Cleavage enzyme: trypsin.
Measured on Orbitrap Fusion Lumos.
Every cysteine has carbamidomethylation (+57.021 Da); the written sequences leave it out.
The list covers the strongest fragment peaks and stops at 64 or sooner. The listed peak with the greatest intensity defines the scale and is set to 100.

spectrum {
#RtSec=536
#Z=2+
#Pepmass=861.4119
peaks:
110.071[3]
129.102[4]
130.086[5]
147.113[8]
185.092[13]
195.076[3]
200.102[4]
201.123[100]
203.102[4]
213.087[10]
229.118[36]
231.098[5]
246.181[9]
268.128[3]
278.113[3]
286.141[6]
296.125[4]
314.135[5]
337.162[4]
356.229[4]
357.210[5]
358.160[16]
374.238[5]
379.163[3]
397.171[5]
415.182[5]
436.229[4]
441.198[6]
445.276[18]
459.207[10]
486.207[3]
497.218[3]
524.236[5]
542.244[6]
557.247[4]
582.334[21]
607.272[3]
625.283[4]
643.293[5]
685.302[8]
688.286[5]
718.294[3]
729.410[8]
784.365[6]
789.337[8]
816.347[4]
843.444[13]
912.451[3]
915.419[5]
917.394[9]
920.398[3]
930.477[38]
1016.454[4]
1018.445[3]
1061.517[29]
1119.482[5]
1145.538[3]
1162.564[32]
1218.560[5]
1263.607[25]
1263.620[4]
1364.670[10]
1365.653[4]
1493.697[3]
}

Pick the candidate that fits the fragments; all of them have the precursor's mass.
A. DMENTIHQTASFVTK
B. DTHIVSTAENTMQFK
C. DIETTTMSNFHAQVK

It's C: DIETTTMSNFHAQVK. Looking at matched b and y ions, we get 1 for A, 1 for B and 16 for C.

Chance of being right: 99%
Identified fragments: imm. H = 110.071, y1-H2O = 129.102, y1-NH3 = 130.086, y1 = 147.113, internal TT-H2O = 185.092, internal AQ = 200.102, a2 = 201.123, internal TT = 203.102, internal ET-H2O = 213.087, b2 = 229.118, internal ET = 231.098, y2 = 246.181, internal HAQ = 337.162, y3-H2O = 356.229, y3-NH3 = 357.210, b3 = 358.160, y3 = 374.238, internal HAQV = 436.229, b4-H2O = 441.198, y4 = 445.276, b4 = 459.207, internal SNFH = 486.207, b5-H2O = 542.244, y5 = 582.334, b6-H2O = 643.293, y6 = 729.410, y7 = 843.444, y8 = 930.477, y9 = 1061.517, y10-NH3 = 1145.538, y10 = 1162.564, y11 = 1263.620, y12 = 1364.670, y13 = 1493.697